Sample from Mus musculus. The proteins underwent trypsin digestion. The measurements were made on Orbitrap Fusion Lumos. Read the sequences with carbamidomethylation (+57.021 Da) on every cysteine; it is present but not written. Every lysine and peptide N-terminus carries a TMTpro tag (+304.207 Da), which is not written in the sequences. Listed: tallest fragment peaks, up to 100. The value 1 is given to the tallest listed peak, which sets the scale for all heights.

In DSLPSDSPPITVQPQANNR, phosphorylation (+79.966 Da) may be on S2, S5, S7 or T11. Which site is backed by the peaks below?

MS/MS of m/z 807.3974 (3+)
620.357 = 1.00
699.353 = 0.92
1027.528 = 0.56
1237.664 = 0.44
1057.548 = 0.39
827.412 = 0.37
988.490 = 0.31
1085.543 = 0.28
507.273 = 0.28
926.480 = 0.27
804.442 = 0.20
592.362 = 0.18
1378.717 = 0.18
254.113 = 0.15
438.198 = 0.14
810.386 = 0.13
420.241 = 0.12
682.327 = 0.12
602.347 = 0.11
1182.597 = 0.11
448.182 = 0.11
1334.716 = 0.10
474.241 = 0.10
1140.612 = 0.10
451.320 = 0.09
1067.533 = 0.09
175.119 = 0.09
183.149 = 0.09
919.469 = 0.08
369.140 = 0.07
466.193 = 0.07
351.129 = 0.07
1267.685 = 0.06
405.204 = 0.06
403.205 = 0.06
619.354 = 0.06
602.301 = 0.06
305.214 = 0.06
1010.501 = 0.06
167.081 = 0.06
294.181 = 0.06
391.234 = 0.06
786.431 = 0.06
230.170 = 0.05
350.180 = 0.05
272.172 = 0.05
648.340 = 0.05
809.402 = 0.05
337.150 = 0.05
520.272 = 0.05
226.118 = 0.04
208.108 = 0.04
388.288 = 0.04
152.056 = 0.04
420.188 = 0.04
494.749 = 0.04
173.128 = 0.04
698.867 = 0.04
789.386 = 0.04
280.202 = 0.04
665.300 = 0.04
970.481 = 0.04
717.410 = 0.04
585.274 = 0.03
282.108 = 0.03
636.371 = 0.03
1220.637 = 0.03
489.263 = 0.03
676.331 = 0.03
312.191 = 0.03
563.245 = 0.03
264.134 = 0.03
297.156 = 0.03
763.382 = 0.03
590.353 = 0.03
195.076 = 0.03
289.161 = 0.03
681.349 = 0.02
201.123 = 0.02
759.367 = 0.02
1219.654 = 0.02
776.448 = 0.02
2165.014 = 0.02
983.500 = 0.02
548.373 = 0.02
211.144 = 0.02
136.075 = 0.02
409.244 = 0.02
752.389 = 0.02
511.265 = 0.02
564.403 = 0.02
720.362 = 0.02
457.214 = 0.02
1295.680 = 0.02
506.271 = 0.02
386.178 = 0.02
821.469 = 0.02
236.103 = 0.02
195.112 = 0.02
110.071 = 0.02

S7 is the modified position, so the peptide reads DSLPSDS[Phospho]PPITVQPQANNR. The signal assigned to b5+ at 804.442 and b6+ at 919.469 is compatible with S7 and not with S5. The fragment evidence, y9+ at 1027.528, y11+ at 1237.664 and y12+ at 1334.716, agrees with S7 but not with T11. b2+ at 507.273, b3+ at 620.357 and b5+ at 804.442: consistent with S7, not with S2.

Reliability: 99%
Identified fragments: 620.357 (b3+) | 699.353 (y6+) | 1027.528 (y9+) | 1237.664 (y11+) | 827.412 (y7+) | 988.490 (b7-H3PO4+) | 1085.543 (b8-H3PO4+) | 507.273 (b2+) | 926.480 (y8+) | 804.442 (b5+) | 592.362 (a3+) | 810.386 (y7-NH3+) | 420.241 (b1+) | 682.327 (y6-NH3+) | 602.347 (b3-H2O+) | 1182.597 (b9-H3PO4+) | 1334.716 (y12+) | 474.241 (y4+) | 1140.612 (y10+) | 175.119 (y1+) | 183.149 (internal-LP-CO) | 919.469 (b6+) | 403.205 (y3+) | 602.301 (y5+) | 305.214 (cleaved tag) | 1010.501 (y9-NH3+) | 294.181 (internal-PIT-H2O) | 786.431 (b5-H2O+) | 350.180 (y6++) | 226.118 (internal-QP) | 173.128 (internal-SL-CO) | 717.410 (b4+) | 585.274 (y5-NH3+) | 636.371 (internal-PPITVQ) | 1220.637 (y11-NH3+) | 489.263 (b2-H2O+) | 312.191 (internal-PIT) | 297.156 (internal-PQA) | 289.161 (y2+) | 201.123 (internal-SL) | 1219.654 (y11-H2O+) | 776.448 (a5+) | 211.144 (internal-LP) | 409.244 (internal-PPIT) | 457.214 (y4-NH3+) | 1295.680 (b10-H3PO4+) | 386.178 (y3-NH3+) | 195.112 (internal-PP)